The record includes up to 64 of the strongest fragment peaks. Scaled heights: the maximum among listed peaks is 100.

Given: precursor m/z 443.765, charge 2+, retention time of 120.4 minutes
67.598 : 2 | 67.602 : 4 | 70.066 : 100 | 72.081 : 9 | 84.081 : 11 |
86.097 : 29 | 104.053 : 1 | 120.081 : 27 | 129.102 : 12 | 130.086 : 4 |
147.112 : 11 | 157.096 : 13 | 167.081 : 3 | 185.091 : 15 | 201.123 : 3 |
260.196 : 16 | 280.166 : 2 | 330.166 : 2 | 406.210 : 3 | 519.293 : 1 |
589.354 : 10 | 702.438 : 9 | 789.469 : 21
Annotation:
y1: 147.11
y2: 260.20
y5: 589.35
y6: 702.44
y7: 789.47
b2: 185.09
y1-H2O: 129.10
y1-NH3: 130.09
b2-H2O: 167.08
b3-H2O: 280.17
a2: 157.10
int(SL): 201.12
int(SIE): 330.17
imm(P): 70.07
imm(K-NH3): 84.08
imm(L/I): 86.10
Candidates, best first:
1. PSLSIELK (very strong)
Mods: none | Molecular formula: C40H71N9O13 | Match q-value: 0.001 | Protein match: Small ribosomal subunit protein uS8 (rpsH, Q88QM1) | Protein positions: 57-64 | Taxon: Pseudomonas putida | Observed mass: 885.515 Da

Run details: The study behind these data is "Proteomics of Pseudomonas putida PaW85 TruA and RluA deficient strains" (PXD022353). The material is from Pseudomonas putida KT2440. Conditions of this sample: strain: PaW85 (KT2440 isogenic); material: whole cells; genotype: rluA deletion; medium: M9 glucose + casamino acids; time: mid-log phase. Proteins were proteolysed with trypsin. The peptides were measured on LTQ Orbitrap XL.